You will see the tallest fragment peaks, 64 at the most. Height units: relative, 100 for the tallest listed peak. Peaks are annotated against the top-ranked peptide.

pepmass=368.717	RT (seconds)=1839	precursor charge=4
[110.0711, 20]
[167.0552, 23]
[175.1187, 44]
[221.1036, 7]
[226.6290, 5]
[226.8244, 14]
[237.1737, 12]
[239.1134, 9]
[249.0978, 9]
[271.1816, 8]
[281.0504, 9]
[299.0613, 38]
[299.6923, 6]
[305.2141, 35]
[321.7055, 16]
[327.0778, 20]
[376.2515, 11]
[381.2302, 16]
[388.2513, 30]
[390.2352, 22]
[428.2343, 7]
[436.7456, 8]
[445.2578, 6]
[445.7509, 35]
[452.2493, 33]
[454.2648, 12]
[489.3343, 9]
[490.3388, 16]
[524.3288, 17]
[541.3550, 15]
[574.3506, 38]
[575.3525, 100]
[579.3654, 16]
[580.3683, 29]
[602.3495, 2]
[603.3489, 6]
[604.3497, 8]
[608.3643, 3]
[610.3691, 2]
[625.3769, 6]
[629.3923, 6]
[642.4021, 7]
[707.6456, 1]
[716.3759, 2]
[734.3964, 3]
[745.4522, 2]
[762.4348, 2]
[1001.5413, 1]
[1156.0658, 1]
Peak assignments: y1 (175.12) | y4 (541.36) | y4²⁺ (271.18) | y5 (642.40) | y5²⁺ (321.71) | y6²⁺ (390.24) | y7²⁺ (454.26) | b1 (452.25) | y4-NH3 (524.33) | y5-NH3 (625.38) | y6-NH3 (762.43) | y6-H2O²⁺ (381.23) | y7-H2O²⁺ (445.26) | y7-NH3²⁺ (445.75) | b3-CH4SO (629.39) | Imm-H (110.07) | whole tag (305.21)
First choice: [TMTpro]-M[Oxidation]LQHTPIRR (near certain, 99%)
Modified residues: a TMTpro tag on the N-terminus and oxidation on M1 | Elemental formula: C57[13C]7H111N19[15N]2O16S | Calculated monoisotopic mass: 1470.8414 Da | Explained intensity: 40% | Bonds covered: 6 of 8 | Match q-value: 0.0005 | Order taken from the database: P6-R8

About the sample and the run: Protein digestion was performed with trypsin. What were the spectra measured on? Orbitrap Fusion Lumos.